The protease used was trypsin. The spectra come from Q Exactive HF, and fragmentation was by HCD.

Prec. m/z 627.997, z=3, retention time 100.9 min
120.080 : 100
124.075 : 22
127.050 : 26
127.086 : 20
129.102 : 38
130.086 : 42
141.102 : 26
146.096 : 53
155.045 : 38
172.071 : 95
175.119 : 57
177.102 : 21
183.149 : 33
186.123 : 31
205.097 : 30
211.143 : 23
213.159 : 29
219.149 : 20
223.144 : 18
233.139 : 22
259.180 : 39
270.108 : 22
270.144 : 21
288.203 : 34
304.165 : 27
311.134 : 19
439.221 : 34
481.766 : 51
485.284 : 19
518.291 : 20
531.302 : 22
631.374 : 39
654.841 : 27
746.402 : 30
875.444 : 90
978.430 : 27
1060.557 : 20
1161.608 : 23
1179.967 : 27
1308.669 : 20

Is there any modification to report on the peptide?
Yes, it bears carbamidomethylation on K9.

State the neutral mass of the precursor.
1880.969 Da, calculated as (m/z − 1.00728) × 3.

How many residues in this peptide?
It has 16 residues.

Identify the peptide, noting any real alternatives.
GNVGFVFTK[+57.0215]EDLTEIR
Confidence: fairly high, 90%
Competing matches: none

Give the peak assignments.
* 120.080 = immonium F
* 155.045 = b2-NH3
* 172.071 = b2
* 175.119 = y1
* 177.102 = int GF-CO
* 205.097 = int GF
* 288.203 = y2
* 304.165 = int VGF
* 311.134 = b4-NH3
* 518.291 = y4
* 631.374 = y5
* 654.841 = y10^2+
* 746.402 = y6
* 875.444 = y7
* 1060.557 = y8
* 1161.608 = y9
* 1308.669 = y10

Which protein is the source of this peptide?
Putative ribosomal protein uL10-like (RPLP0P6, Q8NHW5), residues 84 to 99 (other genes whose proteins hold it: 1).

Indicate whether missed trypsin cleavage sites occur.
None present.

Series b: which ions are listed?
b2.